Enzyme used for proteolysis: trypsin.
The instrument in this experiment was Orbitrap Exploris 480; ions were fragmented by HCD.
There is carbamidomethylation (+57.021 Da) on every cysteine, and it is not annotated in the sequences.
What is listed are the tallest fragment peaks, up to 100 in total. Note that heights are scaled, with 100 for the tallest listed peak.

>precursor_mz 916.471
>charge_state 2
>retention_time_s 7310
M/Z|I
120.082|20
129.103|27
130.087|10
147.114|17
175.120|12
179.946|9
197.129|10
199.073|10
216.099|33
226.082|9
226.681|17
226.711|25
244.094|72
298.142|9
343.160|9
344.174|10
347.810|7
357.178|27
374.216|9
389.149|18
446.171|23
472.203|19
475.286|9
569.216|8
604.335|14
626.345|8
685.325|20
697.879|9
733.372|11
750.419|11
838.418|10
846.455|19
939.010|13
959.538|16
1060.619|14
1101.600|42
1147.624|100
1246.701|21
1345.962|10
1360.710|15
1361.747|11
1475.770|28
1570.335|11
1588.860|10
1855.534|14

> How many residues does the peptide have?
16 residues.

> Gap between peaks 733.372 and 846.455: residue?
Here the gap is 113.083, a match for leucine or isoleucine (L/I) with its residue mass of 113.084.

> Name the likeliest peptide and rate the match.
NELDNVSTLLEEAEKK, high

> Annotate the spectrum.
129.103	y1-H2O
130.087	y1-NH3
147.114	y1
216.099	a2
226.082	b2-H2O
244.094	b2
343.160	int. LDN
357.178	b3
472.203	b4
475.286	y4
569.216	b5-NH3
604.335	y5
685.325	b6
733.372	y6
846.455	y7
959.538	y8
1147.624	y10
1246.701	y11
1360.710	y12
1475.770	y13
1588.860	y14

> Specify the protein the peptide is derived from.
Myosin-10 (MYH10, P35580), residues 1287 to 1302.

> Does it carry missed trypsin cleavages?
1 in total, after K15.

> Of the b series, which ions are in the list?
b2, b3, b4 and b6.

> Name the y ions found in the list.
y1, y4, y5, y6, y7, y8, y10, y11, y12, y13 and y14.